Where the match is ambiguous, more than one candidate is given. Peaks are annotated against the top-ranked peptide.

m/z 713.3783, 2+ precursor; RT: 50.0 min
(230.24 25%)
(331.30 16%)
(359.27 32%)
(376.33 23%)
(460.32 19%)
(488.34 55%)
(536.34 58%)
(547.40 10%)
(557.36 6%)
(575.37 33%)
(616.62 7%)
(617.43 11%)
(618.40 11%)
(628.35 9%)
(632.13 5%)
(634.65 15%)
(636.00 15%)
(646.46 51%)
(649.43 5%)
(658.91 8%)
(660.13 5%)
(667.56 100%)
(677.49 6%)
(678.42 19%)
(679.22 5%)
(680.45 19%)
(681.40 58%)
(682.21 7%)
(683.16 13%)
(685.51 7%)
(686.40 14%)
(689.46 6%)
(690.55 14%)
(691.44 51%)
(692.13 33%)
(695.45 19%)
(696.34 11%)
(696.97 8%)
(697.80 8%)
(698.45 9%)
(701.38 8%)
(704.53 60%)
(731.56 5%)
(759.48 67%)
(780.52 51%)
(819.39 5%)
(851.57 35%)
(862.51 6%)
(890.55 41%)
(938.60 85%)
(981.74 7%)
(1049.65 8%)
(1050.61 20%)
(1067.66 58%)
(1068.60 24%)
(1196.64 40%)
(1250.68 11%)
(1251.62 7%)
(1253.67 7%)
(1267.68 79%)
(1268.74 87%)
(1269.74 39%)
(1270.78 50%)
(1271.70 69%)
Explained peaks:
376.33,y(1)+ +K(+229.16)
536.34,y(2)+ +C(+57.02)
667.56,y(3)+ +M
780.52,y(4)+ +L
851.57,y(5)+ +A
938.60,y(6)+ +S
1067.66,y(7)+ +E
359.27,b(1)+ +(+229.16)-E
488.34,b(2)+ +E
575.37,b(3)+ +S
646.46,b(4)+ +A
759.48,b(5)+ +L
890.55,b(6)+ +M
649.43,y(3)-H2O+
1049.65,y(7)-H2O+
557.36,b(3)-H2O+
628.35,b(4)-H2O+
331.30,a(1)+
460.32,a(2)+
547.40,a(3)+
618.40,a(4)+
731.56,a(5)+
862.51,a(6)+
1050.61,b(7)+ or y(7)-NH3+
704.53,parent-H2O++
1068.60,y(7)+ isotope
Hits:
1. (+229.16)-EESALMC(+57.02)K(+229.16) (confident)
Mods: a TMT 6/10/11-plex tag on the N-terminus, carbamidomethylation on C7 and a TMT 6/10/11-plex tag on K8
Molecular formula: C54[13C]8H106N12[15N]2O19S2
Calculated mass: 1424.7409 Da
Cleavages seen: 7 of 7
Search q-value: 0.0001
Protein: Microtubule cross-linking factor 2 (MTCL2, O94964)
Residues: 393-400
Measured neutral mass: 1424.742 Da
Stretches of unproven order: none

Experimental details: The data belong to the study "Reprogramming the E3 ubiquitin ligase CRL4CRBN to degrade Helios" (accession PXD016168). The sample analysed here came from Homo sapiens. Conditions of this sample: run type: fraction series; strain: Jurkat; material: cells; health: T-cell acute lymphoblastic leukemia cell line; time: 4 hours; tmt channels: vehicle (DMSO) x3, ALV1 1 µM, ALV2 1 µM; fraction: 17. Protease used: trypsin. The instrument in this experiment was Orbitrap Fusion Lumos; ions were fragmented by CID. Fragment m/z values are accurate only to about 0.5.